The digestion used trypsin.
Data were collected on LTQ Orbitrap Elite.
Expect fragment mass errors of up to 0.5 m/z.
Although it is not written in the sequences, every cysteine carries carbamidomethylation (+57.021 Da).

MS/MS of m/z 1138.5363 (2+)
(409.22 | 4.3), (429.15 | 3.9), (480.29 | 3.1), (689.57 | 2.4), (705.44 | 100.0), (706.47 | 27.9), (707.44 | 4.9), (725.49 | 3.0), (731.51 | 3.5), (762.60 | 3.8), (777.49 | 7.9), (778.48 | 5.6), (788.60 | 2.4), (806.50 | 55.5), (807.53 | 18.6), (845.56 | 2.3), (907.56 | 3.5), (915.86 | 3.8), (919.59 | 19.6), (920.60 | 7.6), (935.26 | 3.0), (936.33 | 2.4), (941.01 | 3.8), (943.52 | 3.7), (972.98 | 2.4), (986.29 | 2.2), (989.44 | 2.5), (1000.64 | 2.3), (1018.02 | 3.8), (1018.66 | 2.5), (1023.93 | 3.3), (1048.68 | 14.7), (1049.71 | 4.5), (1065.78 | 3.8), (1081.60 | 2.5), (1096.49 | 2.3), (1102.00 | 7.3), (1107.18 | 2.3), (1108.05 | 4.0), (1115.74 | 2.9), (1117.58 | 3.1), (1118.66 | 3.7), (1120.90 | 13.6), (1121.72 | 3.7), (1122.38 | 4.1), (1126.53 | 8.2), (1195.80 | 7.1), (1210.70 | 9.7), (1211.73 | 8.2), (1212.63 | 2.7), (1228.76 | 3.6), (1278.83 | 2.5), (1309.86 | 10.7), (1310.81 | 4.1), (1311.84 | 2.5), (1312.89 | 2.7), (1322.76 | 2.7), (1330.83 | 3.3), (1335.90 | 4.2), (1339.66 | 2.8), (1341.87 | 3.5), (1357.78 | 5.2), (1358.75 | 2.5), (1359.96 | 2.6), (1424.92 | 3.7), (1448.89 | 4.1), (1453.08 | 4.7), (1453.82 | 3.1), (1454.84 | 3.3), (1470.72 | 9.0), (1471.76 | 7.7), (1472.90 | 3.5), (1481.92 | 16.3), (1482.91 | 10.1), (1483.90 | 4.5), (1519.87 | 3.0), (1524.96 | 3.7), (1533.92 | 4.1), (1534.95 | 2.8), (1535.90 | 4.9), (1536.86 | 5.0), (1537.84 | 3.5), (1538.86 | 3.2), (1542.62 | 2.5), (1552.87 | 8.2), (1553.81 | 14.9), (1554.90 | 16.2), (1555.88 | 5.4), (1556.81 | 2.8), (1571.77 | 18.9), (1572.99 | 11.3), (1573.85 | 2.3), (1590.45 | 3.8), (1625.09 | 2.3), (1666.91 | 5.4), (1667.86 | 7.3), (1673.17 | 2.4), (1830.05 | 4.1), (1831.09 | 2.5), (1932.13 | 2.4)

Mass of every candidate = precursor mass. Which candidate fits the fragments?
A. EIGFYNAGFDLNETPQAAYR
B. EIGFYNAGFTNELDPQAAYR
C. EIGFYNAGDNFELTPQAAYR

The peptide is EIGFYNAGDNFELTPQAAYR (C).

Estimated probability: 99%
What each peak is:
| m/z | ion |
|---|---|
| 705.44 | y6+ |
| 806.50 | y7+ |
| 919.59 | y8+ |
| 1571.77 | b14+ |
| 807.53 | y7+ iso1 |
| 1481.92 | y13+ |
| 1554.90 | b14-NH3+ |
| 1553.81 | b14-H2O+ |
| 1048.68 | y9+ |
| 1309.86 | y11+ |
| 1482.91 | y13+ iso1 |
| 1210.70 | b11-H2O+ |
| 1470.72 | b13+ |
| 1211.73 | b11-H2O+ iso1 |
| 1552.87 | y14+ |
| 777.49 | b7-H2O+ |
| 1471.76 | b13+ iso1 |
| 920.60 | y8+ iso1 |
| 1195.80 | y10+ |
| 1555.88 | b14-NH3+ iso1 |
| 1666.91 | y15+ |
| 1357.78 | b12+ |
| 1536.86 | y14-NH3+ iso1 |
| 1535.90 | y14-NH3+ |
| 1049.71 | y9+ iso1 |
| 409.22 | y3+ |
| 1310.81 | y11+ iso1 |
| 1830.05 | y16+ |
| 1424.92 | y12+ |
| 1228.76 | b11+ |
| 1454.84 | b13-NH3+ iso1 |
| 480.29 | y4+ |
| 1453.82 | b13-NH3+ |
| 1339.66 | b12-H2O+ |
| 1831.09 | y16+ iso1 |
| 1081.60 | b10+ |
| 1358.75 | b12+ iso1 |
| 788.60 | y7-H2O+ |